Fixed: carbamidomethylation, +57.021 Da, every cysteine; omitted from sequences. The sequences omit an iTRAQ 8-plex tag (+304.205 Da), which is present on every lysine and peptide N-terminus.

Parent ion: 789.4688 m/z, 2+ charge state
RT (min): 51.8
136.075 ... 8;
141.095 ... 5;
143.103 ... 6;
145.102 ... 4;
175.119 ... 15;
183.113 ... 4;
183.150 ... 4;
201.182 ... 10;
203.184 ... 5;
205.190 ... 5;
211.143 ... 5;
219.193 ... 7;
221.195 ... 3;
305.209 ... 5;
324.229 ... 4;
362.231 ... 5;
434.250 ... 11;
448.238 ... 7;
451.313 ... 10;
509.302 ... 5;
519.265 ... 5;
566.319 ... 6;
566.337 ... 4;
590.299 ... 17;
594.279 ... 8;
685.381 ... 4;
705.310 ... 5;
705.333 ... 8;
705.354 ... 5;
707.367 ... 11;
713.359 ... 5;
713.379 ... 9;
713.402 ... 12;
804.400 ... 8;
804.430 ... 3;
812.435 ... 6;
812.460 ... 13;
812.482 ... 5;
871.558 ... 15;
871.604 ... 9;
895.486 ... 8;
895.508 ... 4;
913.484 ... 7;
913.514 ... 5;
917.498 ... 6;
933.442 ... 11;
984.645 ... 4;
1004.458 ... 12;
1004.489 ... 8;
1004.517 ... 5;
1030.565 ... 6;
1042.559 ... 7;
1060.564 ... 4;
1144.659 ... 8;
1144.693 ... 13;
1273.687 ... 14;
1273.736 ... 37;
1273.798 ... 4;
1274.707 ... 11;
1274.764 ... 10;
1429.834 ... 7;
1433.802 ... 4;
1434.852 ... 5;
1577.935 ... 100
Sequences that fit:
#1 ECLPLIIFLR | 90%
Modified residues: only the fixed ones | Elemental formula: C67[13C]7H124N17[15N]O17S | Share of listed intensity explained: 34% | Backbone bonds with an ion: 7 of 9 | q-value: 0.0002 | Protein match: Small ribosomal subunit protein eS4 (RPS4X, P62705) | Position in protein: 40-49 | Organism: Felis catus | Precursor neutral mass: 1576.923 Da
Ions assigned:
y1 175.119
y7 871.558
y8 984.645
y9 1144.693
b1 434.250
b2 594.279
b3 707.367
b4 804.430
b5 917.498
b6 1030.565
precursor 1577.935
tag ion 305.209

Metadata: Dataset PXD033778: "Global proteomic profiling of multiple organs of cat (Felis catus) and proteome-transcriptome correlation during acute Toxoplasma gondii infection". Material from Felis catus was analysed. The sample: time: 7 days post-infection. Proteins were digested with trypsin. Mass spectrometer: TripleTOF 5600.